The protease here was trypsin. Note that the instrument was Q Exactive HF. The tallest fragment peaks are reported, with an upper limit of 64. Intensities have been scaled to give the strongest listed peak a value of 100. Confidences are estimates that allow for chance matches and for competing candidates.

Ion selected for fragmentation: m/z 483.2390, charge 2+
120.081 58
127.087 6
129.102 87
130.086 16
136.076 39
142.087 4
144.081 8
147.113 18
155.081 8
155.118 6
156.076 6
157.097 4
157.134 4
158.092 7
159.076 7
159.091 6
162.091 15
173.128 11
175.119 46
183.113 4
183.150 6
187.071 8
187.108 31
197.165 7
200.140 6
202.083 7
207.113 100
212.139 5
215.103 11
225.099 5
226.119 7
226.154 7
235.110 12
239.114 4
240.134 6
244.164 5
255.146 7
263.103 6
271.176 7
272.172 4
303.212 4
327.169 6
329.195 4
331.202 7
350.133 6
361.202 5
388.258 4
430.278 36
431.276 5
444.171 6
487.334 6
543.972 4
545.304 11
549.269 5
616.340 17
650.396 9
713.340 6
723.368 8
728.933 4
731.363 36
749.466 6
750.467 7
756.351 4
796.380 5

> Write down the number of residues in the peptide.
Peptide length = 9 residues.

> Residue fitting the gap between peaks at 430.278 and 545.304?
The two peaks differ by 115.026; this matches aspartate (D), residue mass 115.027.

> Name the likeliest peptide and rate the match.
SFDADAAIR
Est. probability: 98%

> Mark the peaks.
- imm(F), 120.081
- y1-NH3, 158.092
- DA-CO internal, 159.076
- y1, 175.119
- DA internal, 187.071
- a2, 207.113
- b2, 235.110
- FD internal, 263.103
- y2-NH3, 271.176
- b3, 350.133
- y4, 430.278
- y5, 545.304
- y6, 616.340
- y7, 731.363

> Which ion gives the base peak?
What appears at m/z 207.113 is a2, namely the first 2 residues (SF), charge 1+, minus CO.